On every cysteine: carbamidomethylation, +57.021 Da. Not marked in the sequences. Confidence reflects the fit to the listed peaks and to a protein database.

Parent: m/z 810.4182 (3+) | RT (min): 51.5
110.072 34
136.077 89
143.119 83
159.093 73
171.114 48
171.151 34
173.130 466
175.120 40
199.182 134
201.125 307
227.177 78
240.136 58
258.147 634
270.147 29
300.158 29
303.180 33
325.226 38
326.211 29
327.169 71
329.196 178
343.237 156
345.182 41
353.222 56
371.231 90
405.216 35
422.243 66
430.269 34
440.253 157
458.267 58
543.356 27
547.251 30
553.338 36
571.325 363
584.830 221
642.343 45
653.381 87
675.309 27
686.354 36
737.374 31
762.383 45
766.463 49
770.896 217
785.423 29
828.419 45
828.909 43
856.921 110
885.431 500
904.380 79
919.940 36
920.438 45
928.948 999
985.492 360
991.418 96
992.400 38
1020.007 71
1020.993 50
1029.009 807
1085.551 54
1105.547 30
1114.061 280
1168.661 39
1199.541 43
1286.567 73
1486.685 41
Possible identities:
1) SLGLSLSGGDQEDAGRILIEELR isolated at M+1 (confidence 0.60)
2) SLGLSLSGGDQ(deam)EDAGRILIEELR (confidence 0.25)
Deamidation and a 13C precursor both add about 1 Da.
From protein: N-acetyl-D-glucosamine kinase (NAGK, Q9UJ70) | Position in protein: 70-92 | Organism: Homo sapiens | Observed mass: 2428.233 Da (M+1 peak)
Fragment assignments under the best match: 173.130 [a2], 175.120 [y1], 201.125 [b2], 240.136 [b3-H2O], 258.147 [b3], 343.237 [a4], 345.182 [internal-SLSG], 353.222 [b4-H2O], 371.231 [b4], 430.269 [a5], 440.253 [b5-H2O], 458.267 [b5], 553.338 [b6-H2O]

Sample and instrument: Organism of origin: Homo sapiens. Enzymatic digestion was performed using trypsin. Precursor fragmentation: HCD.